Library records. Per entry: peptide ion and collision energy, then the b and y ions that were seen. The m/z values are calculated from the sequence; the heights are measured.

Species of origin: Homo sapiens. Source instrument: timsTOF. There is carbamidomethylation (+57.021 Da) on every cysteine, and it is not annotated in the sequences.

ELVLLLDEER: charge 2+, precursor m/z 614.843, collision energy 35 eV
243.134 52 b2
342.202 49 b3
433.204 46 y3
455.286 34 b4
548.231 40 y4
568.370 39 b5
661.315 60 y5
774.399 78 y6
887.483 100 y7
986.552 48 y8

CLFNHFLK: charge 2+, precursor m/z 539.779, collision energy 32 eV
260.197 26 y2
274.122 66 b2
407.265 43 y3
421.190 22 b3
535.233 22 b4
544.324 20 y4
658.367 19 y5
672.292 18 b5
805.436 100 y6
819.361 9 b6
918.520 30 y7
932.445 25 b7

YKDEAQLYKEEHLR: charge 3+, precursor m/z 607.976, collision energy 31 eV
288.203 13 y2
292.166 40 b2
407.193 30 b3
424.711 35 b7^2
425.262 50 y3
536.235 17 b4
544.298 63 y8^2
554.305 24 y4
607.272 12 b5
608.328 36 y9^2
634.812 59 b10^2
643.846 28 y10^2
683.347 80 y5
708.367 30 y11^2
735.331 28 b6
765.881 100 y12^2
811.442 28 y6
824.404 32 b13^2
829.928 26 y13^2
848.415 11 b7
974.505 34 y7
1011.478 29 b8
1087.589 30 y8
1286.685 27 y10

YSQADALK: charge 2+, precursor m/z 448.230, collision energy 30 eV
260.197 34 y2
331.234 60 y3
446.261 100 y4
517.298 86 y5
645.357 58 y6
732.389 83 y7